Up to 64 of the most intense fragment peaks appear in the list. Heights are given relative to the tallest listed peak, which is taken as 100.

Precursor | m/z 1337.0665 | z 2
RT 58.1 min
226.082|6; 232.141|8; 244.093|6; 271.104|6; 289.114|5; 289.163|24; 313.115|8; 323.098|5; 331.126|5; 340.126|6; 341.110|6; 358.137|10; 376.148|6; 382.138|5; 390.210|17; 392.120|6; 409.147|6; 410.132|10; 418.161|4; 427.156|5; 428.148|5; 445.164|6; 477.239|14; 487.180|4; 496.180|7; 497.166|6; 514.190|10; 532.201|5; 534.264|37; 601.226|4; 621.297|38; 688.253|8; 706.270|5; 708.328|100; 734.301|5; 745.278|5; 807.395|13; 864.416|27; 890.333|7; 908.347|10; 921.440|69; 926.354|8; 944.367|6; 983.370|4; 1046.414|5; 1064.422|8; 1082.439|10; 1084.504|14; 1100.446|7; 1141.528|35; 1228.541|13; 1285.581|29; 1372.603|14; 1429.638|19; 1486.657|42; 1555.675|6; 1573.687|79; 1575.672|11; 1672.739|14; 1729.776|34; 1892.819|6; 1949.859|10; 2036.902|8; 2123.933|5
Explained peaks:
232.141 y2 +GR
289.163 y3 +G
390.210 y4 +T
477.239 y5 +S
534.264 y6 +G
621.297 y7 +S
708.328 y8 +S
807.395 y9 +V
864.416 y10 +G
921.440 y11 +G
1084.504 y12 +Y
1141.528 y13 +G
1228.541 y14 +S
1285.581 y15 +G
1372.603 y16 +S
1429.638 y17 +G
1486.657 y18 +G
1573.687 y19 +S
1672.739 y20 +V
1729.776 y21 +G
1892.819 y22 +Y
1949.859 y23 +G
2036.902 y24 +S
2123.933 y25 +S
289.114 b4
376.148 b5 +S
944.367 b11
1100.446 b13 +GV
1555.675 y19-H2O
271.104 b4-H2O
358.137 b5-H2O
445.164 b6-H2O
532.201 b7-H2O
706.270 b9-H2O
926.354 b11-H2O
983.370 b12-H2O
1082.439 b13-H2O
Match: GGSSSSSSSGYGVSGGSGSGYGGVSSGSTGGR (0.99)
Matched intensity: 81% | Source protein: Keratin, type II cytoskeletal 2 oral (KRT76, Q01546) | Location: 539-570 | Organism: Homo sapiens | Residues whose order the peaks leave open: G1-S4, G31-R32

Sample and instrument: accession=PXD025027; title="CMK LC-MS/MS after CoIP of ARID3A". Taxonomy: Homo sapiens. Sample details: strain: CMK; health: myeloid leukemia of Down syndrome (cell line); extract: anti-ARID3A pull-down. Peptides were produced with trypsin as the protease. Instrument: Q Exactive HF, HCD.